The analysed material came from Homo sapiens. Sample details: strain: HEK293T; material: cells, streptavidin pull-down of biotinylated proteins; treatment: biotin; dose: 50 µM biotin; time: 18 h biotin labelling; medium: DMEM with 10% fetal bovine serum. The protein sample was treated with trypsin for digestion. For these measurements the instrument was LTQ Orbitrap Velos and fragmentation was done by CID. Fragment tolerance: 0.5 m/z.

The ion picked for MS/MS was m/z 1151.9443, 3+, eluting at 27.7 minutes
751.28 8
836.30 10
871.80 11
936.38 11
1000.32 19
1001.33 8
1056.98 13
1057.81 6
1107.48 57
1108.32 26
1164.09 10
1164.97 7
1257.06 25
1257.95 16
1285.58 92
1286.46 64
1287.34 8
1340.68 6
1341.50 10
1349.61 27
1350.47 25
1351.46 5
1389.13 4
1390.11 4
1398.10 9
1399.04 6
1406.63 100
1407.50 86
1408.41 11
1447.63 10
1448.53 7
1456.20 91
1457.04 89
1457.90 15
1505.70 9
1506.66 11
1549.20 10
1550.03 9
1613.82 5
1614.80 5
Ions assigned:
y13^2 751.28
y14 1613.82
y15^2 836.30
y16^2 871.80
y17^2 936.38
y18^2 1000.32
y19^2 1056.98
y20^2 1107.48
y21^2 1164.09
y22^2 1257.06
y23^2 1285.58
y24^2 1349.61
y25^2 1406.63
y26^2 1456.20
y27^2 1505.70
y28^2 1549.20
y14+i 1614.80
Call: VEESVVNQGWITLQEAGINLDRNTLAAMLIR (confidence 0.99)
Modifications: none; Calculated mass: 3452.8086 Da; Explained intensity: 53%; Bonds covered: 16 of 30; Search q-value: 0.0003; Source protein: Bifunctional ligase/repressor BirA (birA, P06709); Organism: Escherichia coli; Observed mass: 3452.811 Da; Order not fixed by the main ion series: V1-E3, N19-R31